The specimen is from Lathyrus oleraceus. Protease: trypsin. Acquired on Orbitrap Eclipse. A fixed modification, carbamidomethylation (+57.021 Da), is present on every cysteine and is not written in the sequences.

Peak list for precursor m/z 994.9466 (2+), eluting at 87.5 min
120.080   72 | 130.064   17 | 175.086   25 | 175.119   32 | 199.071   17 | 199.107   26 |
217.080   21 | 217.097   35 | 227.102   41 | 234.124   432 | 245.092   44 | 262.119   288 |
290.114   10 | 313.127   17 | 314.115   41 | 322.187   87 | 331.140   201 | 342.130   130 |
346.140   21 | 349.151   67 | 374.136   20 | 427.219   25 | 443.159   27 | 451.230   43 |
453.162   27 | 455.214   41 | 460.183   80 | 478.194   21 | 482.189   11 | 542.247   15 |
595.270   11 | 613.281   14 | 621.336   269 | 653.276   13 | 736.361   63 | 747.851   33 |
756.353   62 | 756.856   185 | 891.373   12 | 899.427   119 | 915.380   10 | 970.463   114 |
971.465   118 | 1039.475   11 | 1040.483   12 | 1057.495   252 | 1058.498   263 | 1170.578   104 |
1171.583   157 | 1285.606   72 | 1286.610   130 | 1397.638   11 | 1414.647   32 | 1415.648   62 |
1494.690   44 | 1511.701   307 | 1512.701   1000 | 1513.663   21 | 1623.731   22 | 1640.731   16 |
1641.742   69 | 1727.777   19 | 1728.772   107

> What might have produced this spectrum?
NFSEPEDLSAYDGLEFR
Confidence in the match: confident

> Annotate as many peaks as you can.
175.119 = y1, 322.187 = y2, 451.230 = y3, 621.336 = y5, 736.361 = y6, 899.427 = y7, 970.463 = y8, 1057.495 = y9, 1170.578 = y10, 1285.606 = y11, 1414.647 = y12, 1511.701 = y13, 756.353 = y13^2, 1640.731 = y14, 1727.777 = y15, 262.119 = b2, 349.151 = b3, 478.194 = b4, 1039.475 = y9-H2O, 1623.731 = y14-NH3, 245.092 = b2-NH3, 331.140 = b3-H2O, 460.183 = b4-H2O, 915.380 = b8-NH3, 234.124 = a2, 199.071 = SE-H2O internal, 199.107 = EP-CO internal, 217.080 = SE internal, 227.102 = EP internal, 342.130 = PED internal, 455.214 = PEDL internal, 542.247 = PEDLS internal, 613.281 = PEDLSA internal, 120.080 = immonium F, 971.465 = y8 isotope, 1040.483 = y9-H2O isotope, 1058.498 = y9 isotope

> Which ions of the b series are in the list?
b2, b3 and b4.